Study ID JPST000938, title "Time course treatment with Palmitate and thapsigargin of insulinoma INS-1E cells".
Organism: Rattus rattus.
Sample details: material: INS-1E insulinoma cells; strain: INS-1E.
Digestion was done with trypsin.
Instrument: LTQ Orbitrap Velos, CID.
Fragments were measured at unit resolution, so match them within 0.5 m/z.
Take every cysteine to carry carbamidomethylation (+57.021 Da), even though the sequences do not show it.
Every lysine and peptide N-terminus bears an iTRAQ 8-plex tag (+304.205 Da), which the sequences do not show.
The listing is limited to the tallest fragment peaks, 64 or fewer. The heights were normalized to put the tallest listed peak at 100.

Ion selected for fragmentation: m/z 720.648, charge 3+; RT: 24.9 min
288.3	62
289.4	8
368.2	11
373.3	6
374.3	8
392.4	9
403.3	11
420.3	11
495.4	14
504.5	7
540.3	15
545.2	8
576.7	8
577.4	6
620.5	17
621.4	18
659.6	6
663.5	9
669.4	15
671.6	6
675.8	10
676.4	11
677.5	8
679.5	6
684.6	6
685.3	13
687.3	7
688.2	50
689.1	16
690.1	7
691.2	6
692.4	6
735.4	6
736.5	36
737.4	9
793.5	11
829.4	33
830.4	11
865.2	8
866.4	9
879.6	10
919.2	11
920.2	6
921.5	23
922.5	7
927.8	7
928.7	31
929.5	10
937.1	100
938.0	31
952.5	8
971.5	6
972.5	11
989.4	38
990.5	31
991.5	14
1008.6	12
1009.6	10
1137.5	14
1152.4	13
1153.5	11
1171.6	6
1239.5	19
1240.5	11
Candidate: STQDGQSYCCEHDLR [almost certain, 99%]
Formula: C79[13C]7H134N27[15N]O33S2
Calculated mass: 2158.9315 Da
Intensity explained: 55%
Bond coverage: 12 of 14
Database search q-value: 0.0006
Order taken from the database: T2-Q3, L14-R15
Assignments: 288.3 y2, 392.4 b1, 403.3 y3, 495.4 y7²⁺, 540.3 y4, 576.7 y8²⁺, 620.5 y9²⁺, 621.4 b3, 669.4 y5, 684.6 y10²⁺, 736.5 b4, 737.4 b4+i, 793.5 b5, 829.4 y6, 830.4 y6+i, 879.6 b12²⁺, 921.5 b6, 922.5 b6+i, 937.1 b13²⁺, 971.5 y7-H2O, 989.4 y7, 1008.6 b7, 1152.4 y8, 1153.5 y8+i, 1171.6 b8, 1239.5 y9, 1240.5 y9+i